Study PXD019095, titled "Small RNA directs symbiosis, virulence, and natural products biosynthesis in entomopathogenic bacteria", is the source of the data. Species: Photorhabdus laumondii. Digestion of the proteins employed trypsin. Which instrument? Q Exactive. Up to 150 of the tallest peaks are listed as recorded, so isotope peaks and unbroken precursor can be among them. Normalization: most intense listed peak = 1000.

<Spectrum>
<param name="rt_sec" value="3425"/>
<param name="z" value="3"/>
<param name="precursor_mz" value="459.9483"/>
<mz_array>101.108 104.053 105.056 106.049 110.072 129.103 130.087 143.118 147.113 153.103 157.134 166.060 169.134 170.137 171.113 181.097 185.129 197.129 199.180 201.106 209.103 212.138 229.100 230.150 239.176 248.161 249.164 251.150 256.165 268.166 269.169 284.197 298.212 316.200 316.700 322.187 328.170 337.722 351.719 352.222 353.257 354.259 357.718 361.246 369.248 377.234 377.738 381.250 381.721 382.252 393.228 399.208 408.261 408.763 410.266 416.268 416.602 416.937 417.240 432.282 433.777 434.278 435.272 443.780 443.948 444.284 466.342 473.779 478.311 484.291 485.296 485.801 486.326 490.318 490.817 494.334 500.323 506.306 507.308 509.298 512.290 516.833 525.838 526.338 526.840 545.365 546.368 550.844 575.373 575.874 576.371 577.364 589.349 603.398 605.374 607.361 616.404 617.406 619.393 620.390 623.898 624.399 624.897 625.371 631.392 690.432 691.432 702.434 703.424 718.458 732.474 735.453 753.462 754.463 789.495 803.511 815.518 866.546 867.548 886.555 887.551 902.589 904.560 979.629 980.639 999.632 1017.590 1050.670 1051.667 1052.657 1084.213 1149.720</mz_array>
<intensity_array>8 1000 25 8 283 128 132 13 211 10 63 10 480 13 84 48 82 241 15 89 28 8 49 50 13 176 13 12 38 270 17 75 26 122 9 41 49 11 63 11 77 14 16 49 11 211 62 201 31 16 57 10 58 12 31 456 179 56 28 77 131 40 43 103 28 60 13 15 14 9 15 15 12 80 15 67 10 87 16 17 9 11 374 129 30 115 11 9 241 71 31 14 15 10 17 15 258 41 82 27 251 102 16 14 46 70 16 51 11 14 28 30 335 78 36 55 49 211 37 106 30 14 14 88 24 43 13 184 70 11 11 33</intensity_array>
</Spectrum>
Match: MPVALIHALALTK
How sure: 99%
Other contenders: n/a
Modifications: none
Chemical formula: C64H112N16O15S
Backbone bonds with an ion: 12 of 12
Source protein: Fumarate hydratase class II (fumC, Q7N4H8)
Residues: 40-52
Species: Photorhabdus laumondii
Neutral mass: 1376.823 Da
Order not shown by the fragments: none
Fragment matches: 104.05: M immonium; 169.13: PV-CO internal; 416.27: y12+++; 525.84: y10++; 753.46: y7+; 110.07: H immonium; 268.17: PVA internal; 616.40: y6+; 623.90: y12++; 197.13: PV internal; 575.37: y11++; 147.11: y1+; 377.23: y7++; 866.55: y8+; 381.25: PVAL internal; 1050.67: y10+; 416.60: y12+++ isotope; 248.16: y2+; 130.09: y1-NH3+; 433.78: y8++; 526.34: y10++ isotope; 129.10: y1-H2O+; 545.37: y5+; 624.40: y12++ isotope; 201.11: a2+; 979.63: y9+; 171.11: VA internal; 185.13: AL internal; 490.32: y9++; 754.46: y7+ isotope; 432.28: y4+; 284.20: VAL internal; 575.87: y11++ isotope; 1051.67: y10+ isotope; 494.33: PVALI internal; 157.13: AL-CO internal; 377.74: y7++ isotope; 393.23: HALA internal; 416.94: y12+++ 2nd isotope; 230.15: y2-H2O+; 229.10: b2+; 328.17: b3+; 361.25: y3+; 631.39: PVALIH internal; 435.27: ALIH internal; 322.19: IHA internal; 617.41: y6+ isotope; 434.28: y8++ isotope; 256.17: ALA internal; 867.55: y8+ isotope; 576.37: y11++ 2nd isotope; 381.72: b7++; 526.84: y10++ 2nd isotope; 735.45: y7-H2O+; 417.24: b8++; 209.10: HA internal; 298.21: ALI internal; 105.06: M immonium isotope; 980.64: y9+ isotope; 269.17: PVA internal isotope; 509.30: b10++; 624.90: y12++ 2nd isotope; 382.25: PVAL internal isotope; 607.36: b6-H2O+; 473.78: b9++; 490.82: y9++ isotope; 625.37: b6+; 143.12: VA-CO internal; 170.14: PV-CO internal isotope; 249.16: y2+ isotope; 1017.59: b10+; 251.15: IH internal; 369.25: ALAL internal; 516.83: y10-H2O++; 1052.66: y10+ 2nd isotope; 546.37: y5+ isotope; 399.21: b4+; 512.29: b5+; 484.29: a5+; 101.11: K immonium